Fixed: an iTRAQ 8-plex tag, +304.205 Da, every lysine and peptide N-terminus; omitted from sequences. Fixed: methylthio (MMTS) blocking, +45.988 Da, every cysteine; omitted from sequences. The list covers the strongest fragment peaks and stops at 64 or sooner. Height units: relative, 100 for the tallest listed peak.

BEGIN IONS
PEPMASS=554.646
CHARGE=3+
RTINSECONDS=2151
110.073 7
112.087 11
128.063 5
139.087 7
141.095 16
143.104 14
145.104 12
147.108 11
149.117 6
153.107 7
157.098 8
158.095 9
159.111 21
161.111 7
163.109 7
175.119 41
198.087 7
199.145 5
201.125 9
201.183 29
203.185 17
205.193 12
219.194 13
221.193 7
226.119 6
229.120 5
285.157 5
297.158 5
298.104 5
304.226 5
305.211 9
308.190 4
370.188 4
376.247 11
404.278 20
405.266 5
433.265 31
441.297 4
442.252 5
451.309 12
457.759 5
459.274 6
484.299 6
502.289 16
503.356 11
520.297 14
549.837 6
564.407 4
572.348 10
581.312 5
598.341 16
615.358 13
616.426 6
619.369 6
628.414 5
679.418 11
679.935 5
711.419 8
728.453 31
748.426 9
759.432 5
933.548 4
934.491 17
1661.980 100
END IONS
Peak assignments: y1 (175.119) | y5 (615.358) | y5²⁺ (308.190) | y6 (728.453) | y8²⁺ (457.759) | b1 (433.265) | b2 (520.297) | b3 (619.369) | b4 (748.426) | b6 (934.491) | y1-NH3 (158.095) | y4-NH3 (484.299) | y5-NH3 (598.341) | y6-NH3 (711.419) | b2-H2O (502.289) | ING internal (285.157) | immonium R-NH3 (112.087) | whole tag (305.211)
Possible sequences: {"QSVEADINGLRR": 0.99}
Elemental formula: C62[13C]7H120N23[15N]O23; Calculated monoisotopic mass: 1660.9163 Da; Bonds covered: 7 of 11; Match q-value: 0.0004; Neutral mass: 1660.916 Da

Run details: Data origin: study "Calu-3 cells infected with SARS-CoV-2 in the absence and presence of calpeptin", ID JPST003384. The sample was prepared from Homo sapiens. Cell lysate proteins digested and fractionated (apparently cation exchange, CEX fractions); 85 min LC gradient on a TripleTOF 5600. Conditions of this sample: strain: Calu-3; material: cells. Enzymatic digestion was performed using trypsin. Acquisition instrument: TripleTOF 5600.